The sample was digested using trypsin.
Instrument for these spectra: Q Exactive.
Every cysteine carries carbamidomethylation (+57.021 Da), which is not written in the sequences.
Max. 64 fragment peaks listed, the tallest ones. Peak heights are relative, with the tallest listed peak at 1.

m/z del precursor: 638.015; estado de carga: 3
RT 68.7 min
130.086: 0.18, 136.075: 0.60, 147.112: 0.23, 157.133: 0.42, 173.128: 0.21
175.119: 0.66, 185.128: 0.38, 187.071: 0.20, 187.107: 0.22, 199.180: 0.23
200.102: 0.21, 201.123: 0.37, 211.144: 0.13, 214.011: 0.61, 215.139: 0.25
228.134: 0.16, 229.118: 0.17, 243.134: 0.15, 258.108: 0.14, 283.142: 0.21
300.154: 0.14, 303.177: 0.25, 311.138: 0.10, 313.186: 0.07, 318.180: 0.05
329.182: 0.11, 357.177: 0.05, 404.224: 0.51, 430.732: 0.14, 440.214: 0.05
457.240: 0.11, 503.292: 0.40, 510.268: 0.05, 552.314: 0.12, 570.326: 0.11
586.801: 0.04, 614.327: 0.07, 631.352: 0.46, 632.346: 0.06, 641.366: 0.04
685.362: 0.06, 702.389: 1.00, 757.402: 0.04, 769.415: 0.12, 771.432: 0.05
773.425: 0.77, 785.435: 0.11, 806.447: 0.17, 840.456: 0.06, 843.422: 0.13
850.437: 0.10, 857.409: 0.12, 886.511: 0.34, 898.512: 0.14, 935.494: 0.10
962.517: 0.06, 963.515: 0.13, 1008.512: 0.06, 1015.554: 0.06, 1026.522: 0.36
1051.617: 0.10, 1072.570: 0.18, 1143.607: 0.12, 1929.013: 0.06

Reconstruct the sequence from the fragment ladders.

The neutral mass is 1911.023 Da for the 3+ precursor at m/z 638.015.

Starting from water plus a proton (19.018), the y series reads from the C-terminus:
y1 175.119: +156.101 = R
y(n) 303.177: +128.058 = tentatively Q, or A + G, order unknown
y(n) 404.224: +101.047 = T
y(n) 503.292: +99.068 = V
y(n) 631.352: +128.060 = Q
y(n) 702.389: +71.037 = A
y(n) 773.425: +71.036 = A
y(n) 886.511: +113.086 = L/I
y(n) 1015.554: +129.043 = E
y(n) 1072.570: +57.016 = G
y(n) 1143.607: +71.037 = A
Mass difference, last y ion to MH+: 768.42 = a gap of unknown composition

b series, reading in from the N-terminus, initial value a proton (1.007):
b2 185.128: +184.121 = tentatively A + L/I, order unknown
b3 313.186: +128.058 = Q
b5 457.240: +144.054 = tentatively G + S, order unknown
b6 570.326: +113.086 = L/I
b7 641.366: +71.040 = A
b8 769.415: +128.049 = Q
b9 840.456: +71.041 = A
b(n) 1026.522: +186.066 = tentatively W, or A + D, or E + G, order unknown

Combined: <184.121>Q<144.054>LAQAGELAAQVT<128.058>R. These steps give only the mass of each gap. L is written for L/I.

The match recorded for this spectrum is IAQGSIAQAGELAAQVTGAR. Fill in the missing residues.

Gap 184.121 -> IA (184.121)
Gap 144.054 -> GS (144.053)
Gap 128.058 -> GA (128.059)
Whole peptide: calculated 1911.017 Da, measured 1911.023.

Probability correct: 99%
Assigned peaks: 157.133 -> a2, 173.128 -> int. SI-CO, 175.119 -> y1, 185.128 -> b2, 187.071 -> int. GE, 200.102 -> int. AQ, 201.123 -> int. SI, 215.139 -> int. EL-CO, 228.134 -> int. QV, 243.134 -> int. EL, 258.108 -> int. AGE, 300.154 -> int. GEL, 303.177 -> y3, 313.186 -> b3, 329.182 -> int. QVT, 404.224 -> y4, 440.214 -> b5-NH3, 457.240 -> b5, 503.292 -> y5, 552.314 -> b6-H2O, 570.326 -> b6, 614.327 -> y6-NH3, 631.352 -> y6, 641.366 -> b7, 685.362 -> y7-NH3, 702.389 -> y7, 769.415 -> b8, 773.425 -> y8, 840.456 -> b9, 886.511 -> y9, 1008.512 -> b11-H2O, 1015.554 -> y10, 1026.522 -> b11, 1072.570 -> y11, 1143.607 -> y12